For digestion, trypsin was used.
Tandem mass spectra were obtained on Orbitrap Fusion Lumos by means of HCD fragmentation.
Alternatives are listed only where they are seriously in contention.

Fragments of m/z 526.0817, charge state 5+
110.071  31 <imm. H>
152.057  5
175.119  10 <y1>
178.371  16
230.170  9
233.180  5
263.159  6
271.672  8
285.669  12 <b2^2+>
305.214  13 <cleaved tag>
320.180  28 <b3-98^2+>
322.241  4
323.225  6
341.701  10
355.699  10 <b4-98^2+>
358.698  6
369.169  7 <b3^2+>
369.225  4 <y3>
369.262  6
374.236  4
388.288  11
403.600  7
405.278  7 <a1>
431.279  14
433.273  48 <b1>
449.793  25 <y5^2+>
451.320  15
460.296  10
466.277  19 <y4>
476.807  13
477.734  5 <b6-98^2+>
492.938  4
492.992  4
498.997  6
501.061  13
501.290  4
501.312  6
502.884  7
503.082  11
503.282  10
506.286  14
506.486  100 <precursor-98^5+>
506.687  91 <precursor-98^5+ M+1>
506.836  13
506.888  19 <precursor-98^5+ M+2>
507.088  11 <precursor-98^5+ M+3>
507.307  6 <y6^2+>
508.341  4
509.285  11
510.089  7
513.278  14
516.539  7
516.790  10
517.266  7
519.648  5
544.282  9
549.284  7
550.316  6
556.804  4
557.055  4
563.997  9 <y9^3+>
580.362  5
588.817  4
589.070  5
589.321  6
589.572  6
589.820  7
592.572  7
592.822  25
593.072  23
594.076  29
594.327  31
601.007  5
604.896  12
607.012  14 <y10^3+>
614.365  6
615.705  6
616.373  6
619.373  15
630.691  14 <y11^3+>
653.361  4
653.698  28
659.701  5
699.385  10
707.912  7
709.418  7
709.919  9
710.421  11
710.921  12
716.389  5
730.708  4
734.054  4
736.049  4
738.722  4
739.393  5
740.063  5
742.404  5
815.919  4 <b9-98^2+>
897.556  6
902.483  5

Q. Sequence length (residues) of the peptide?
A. The peptide has 14 residues.

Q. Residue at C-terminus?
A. R, arginine.

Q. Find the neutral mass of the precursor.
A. 2625.372 Da, from (m/z − 1.00728) × 5.

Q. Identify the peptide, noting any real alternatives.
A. [TMTpro]-QHS[Phospho]AEDK[TMTpro]EDK[TMTpro]PPPR - high, 99%

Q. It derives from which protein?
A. Protein PRRC2B (Prrc2b, Q7TPM1), residues 477 to 490.

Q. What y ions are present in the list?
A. y1, y3, y4, y5, y6, y9, y10 and y11.

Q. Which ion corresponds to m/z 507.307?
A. The signal at m/z 507.307 corresponds to y6^2+, namely the last 6 residues (DKPPPR), charge 2+.

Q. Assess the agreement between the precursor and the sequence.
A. m/z calculated: 526.0819. Resulting error: -0.5 ppm.